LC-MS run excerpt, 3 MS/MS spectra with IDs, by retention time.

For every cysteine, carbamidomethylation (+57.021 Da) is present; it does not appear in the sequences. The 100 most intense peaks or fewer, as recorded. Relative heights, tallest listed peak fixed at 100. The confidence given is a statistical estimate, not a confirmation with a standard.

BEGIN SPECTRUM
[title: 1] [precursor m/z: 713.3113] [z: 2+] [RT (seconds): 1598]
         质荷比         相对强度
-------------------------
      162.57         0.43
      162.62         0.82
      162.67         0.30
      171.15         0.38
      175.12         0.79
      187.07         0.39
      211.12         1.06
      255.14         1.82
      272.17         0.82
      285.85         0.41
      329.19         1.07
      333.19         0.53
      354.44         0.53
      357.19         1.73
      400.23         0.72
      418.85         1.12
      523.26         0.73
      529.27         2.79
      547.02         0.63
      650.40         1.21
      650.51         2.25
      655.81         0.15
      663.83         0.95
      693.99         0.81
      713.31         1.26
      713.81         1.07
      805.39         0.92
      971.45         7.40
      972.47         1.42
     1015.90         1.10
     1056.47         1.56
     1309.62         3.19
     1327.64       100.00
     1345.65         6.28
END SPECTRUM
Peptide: AREPS(ph)FEEQPR
P(correct): 90%
Modified residues: phosphorylation on S5 | Formula: C57H89N18O23P | Bond coverage: 6 of 10 | Neutral mass: 1424.608 Da
Peak labels:
y1: 175.12
b2-NH3: 211.12
y2-NH3: 255.14
y2: 272.17
a3: 329.19
b3: 357.19
y3: 400.23
b5-H3PO4: 523.26
y4: 529.27
precursor²⁺: 713.31
y6: 805.39
y8-H3PO4: 971.45
y8-H3PO4 isotope: 972.47
b9-H3PO4: 1056.47

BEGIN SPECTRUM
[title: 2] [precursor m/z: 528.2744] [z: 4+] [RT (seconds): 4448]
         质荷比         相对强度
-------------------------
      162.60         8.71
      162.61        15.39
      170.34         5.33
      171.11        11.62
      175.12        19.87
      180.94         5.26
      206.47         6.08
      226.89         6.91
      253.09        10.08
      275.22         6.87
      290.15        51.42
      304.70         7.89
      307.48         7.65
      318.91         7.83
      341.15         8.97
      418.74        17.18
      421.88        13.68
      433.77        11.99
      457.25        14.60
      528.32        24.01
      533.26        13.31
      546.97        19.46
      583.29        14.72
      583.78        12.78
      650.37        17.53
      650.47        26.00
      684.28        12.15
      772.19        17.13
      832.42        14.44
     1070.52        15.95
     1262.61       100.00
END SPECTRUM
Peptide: AKHDPSLVPTMTWLKDDR
P(correct): 90%
Modified residues: none | Formula: C93H148N26O28S | Bond coverage: 6 of 17 | Neutral mass: 2109.068 Da
Peak labels:
y1: 175.12
HD internal: 253.09
y2: 290.15
y4: 533.26
y9²⁺: 583.29
y6: 832.42
y10: 1262.61

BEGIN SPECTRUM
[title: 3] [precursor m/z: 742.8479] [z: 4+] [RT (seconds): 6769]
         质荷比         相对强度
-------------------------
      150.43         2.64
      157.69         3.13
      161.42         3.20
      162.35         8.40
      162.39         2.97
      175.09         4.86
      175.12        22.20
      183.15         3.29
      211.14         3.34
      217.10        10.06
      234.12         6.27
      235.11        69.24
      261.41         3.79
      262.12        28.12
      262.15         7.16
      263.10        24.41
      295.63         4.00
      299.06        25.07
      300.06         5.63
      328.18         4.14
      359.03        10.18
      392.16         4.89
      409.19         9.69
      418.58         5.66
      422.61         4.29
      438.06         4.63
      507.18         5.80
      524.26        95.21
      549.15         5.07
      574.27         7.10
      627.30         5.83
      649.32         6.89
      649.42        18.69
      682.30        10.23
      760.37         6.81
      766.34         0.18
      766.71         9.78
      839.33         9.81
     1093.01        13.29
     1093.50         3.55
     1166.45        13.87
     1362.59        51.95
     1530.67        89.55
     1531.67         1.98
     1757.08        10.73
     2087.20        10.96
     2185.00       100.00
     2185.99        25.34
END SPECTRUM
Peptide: DFFNFLPLSNKDPAPVTECHDPHDR
P(correct): 90%
Modified residues: only the fixed ones | Formula: C132H190N36O41S | Bond coverage: 8 of 24 | Neutral mass: 2967.362 Da
Peak labels:
y1: 175.12
LP-CO internal: 183.15
LP internal: 211.14
FN-CO internal: 234.12
a2: 235.11
FN internal: 262.12
b2: 263.10
b3-H2O: 392.16
FFN internal: 409.19
b4-NH3: 507.18
y4: 524.26
y20³⁺: 766.71
y19²⁺: 1093.01
y9: 1166.45
y11: 1362.59
y13: 1530.67
y13 isotope: 1531.67
y19: 2185.00
y19 isotope: 2185.99

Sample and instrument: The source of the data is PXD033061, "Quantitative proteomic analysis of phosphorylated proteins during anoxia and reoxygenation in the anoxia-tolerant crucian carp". Species sampled: Carassius carassius. Recorded for this sample: material: brain; extract: phosphopeptides (TiO2 enrichment). Proteins were proteolysed with trypsin. What were the spectra measured on? Q Exactive.